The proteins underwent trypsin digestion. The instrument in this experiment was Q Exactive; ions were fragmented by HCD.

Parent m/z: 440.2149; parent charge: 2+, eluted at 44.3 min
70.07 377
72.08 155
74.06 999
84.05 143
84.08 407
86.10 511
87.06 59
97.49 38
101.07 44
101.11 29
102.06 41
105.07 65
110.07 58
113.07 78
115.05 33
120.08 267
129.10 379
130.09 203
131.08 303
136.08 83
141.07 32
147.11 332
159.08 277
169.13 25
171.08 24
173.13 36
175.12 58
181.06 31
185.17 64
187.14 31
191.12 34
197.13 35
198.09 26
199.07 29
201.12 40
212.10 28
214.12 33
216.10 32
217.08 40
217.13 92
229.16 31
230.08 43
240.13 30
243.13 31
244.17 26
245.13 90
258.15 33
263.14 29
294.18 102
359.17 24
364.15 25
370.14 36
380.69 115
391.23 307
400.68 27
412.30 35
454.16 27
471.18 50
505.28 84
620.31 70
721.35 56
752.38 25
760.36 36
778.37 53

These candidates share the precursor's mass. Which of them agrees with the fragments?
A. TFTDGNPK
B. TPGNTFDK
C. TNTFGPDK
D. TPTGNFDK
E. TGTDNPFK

Which one? E, TGTDNPFK.

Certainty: 99%
What each peak is: 70.07 = imm(P) | 74.06 = a1 | 84.08 = imm(K-NH3) | 87.06 = imm(N) | 101.11 = imm(K) | 120.08 = imm(F) | 129.10 = y1-H2O | 130.09 = y1-NH3 | 131.08 = a2 | 141.07 = b2-H2O | 147.11 = y1 | 159.08 = b2 | 199.07 = internal TD-H2O | 212.10 = internal NP | 217.08 = internal TD | 217.13 = internal PF-CO | 230.08 = internal DN | 245.13 = internal PF | 294.18 = y2 | 359.17 = internal NPF | 380.69 = y7-H2O++ | 391.23 = y3 | 471.18 = b5-H2O | 505.28 = y4 | 620.31 = y5 | 721.35 = y6 | 760.36 = y7-H2O | 778.37 = y7